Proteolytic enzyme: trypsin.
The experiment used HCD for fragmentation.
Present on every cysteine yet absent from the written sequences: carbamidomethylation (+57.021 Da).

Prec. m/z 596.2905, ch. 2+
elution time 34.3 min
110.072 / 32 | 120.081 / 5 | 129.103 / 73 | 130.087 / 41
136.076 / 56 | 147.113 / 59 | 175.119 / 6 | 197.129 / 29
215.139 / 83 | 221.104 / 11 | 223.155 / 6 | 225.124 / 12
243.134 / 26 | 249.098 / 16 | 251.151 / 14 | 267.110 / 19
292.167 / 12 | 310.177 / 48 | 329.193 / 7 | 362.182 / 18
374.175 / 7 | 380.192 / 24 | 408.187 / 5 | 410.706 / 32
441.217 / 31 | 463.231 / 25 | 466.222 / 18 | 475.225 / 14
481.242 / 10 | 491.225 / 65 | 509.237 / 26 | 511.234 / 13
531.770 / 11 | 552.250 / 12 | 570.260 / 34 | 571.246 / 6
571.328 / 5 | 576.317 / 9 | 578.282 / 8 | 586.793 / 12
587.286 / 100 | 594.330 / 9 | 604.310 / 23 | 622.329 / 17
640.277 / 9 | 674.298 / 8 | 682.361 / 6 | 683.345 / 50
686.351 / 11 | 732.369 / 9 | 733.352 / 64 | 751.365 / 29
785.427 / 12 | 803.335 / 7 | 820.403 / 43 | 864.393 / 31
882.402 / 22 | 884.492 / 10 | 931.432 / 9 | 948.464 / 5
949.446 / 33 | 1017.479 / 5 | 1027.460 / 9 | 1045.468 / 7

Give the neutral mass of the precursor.
1190.566 Da; that is (m/z − 1.00728) times 2.

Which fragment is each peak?
110.072	H immonium
129.103	y1-18
130.087	y1-17
136.076	Y immonium
147.113	y1
215.139	a2
223.155	int HL-28
225.124	b2-18
243.134	b2
249.098	int EH-18
251.151	int HL
267.110	int EH
292.167	y2-18
310.177	y2
362.182	int LEH-18
374.175	int LQ[Deamidated]M
380.192	int LEH
410.706	y6^2
441.217	y3
466.222	y7-18^2
475.225	y7^2
481.242	a4
491.225	b4-18
509.237	b4
511.234	int HLQ[Deamidated]M
531.770	y8^2
552.250	y4-18
570.260	y4
587.286	p-18^2
604.310	b5-18
683.345	y5
733.352	b6-18
751.365	b6
820.403	y6
864.393	b7-18
882.402	b7
931.432	y7-18
949.446	y7
1017.479	a8
1027.460	b8-18
1045.468	b8

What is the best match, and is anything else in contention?
ELEHLQ[Deamidated]MYK 0.99

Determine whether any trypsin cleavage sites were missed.
None.